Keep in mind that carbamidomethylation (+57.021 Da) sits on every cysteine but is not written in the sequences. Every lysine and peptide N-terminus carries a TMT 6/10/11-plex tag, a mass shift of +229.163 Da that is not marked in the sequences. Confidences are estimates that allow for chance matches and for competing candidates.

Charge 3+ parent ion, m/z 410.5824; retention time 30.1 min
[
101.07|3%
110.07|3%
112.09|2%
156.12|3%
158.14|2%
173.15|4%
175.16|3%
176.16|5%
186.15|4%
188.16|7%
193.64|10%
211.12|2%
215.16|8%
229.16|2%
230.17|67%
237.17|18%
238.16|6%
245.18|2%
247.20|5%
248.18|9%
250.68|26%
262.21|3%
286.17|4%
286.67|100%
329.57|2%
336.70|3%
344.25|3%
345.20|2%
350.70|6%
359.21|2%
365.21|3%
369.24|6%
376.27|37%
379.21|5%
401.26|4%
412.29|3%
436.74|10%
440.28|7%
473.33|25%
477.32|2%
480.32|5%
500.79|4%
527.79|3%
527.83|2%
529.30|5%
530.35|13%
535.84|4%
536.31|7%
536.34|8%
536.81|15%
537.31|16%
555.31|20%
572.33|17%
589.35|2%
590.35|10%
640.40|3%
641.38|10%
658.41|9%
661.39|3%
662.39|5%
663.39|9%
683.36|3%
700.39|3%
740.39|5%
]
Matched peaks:
- 376.27: y(1)+ +K
- 473.33: y(2)+ +P
- 237.17: y(2)++
- 530.35: y(3)+ +G
- 658.41: y(4)+ +Q
- 193.64: b(1)++ +R
- 229.16: b(2)++ +A
- 572.33: b(3)+ +D
- 286.67: b(3)++
- 700.39: b(4)+ +Q
- 350.70: b(4)++
- 379.21: b(5)++ +G
- 640.40: y(4)-H2O+
- 641.38: y(4)-NH3+
- 440.28: b(2)-NH3+
- 555.31: b(3)-NH3+
- 683.36: b(4)-NH3+
- 740.39: b(5)-NH3+
- 101.07: immonium Q
- 112.09: immonium R-NH3
- 230.17: whole tag
Top hit: RADQGPK (confidence 99%)
Modifications: only the fixed ones
Precursor error: -3.2 ppm
Share of listed intensity explained: 61%
Precursor neutral mass: 1228.725 Da

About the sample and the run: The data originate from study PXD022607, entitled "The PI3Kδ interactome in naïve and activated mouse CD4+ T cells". The sample was obtained from Mus musculus. Sample conditions: material: CD4+ T cell blasts; extract: streptavidin affinity purification; mixed: p110δ-AviTag vs control pull-down, unstimulated vs TCR-stimulated. Protease: trypsin. Acquisition: HCD on Q Exactive Plus.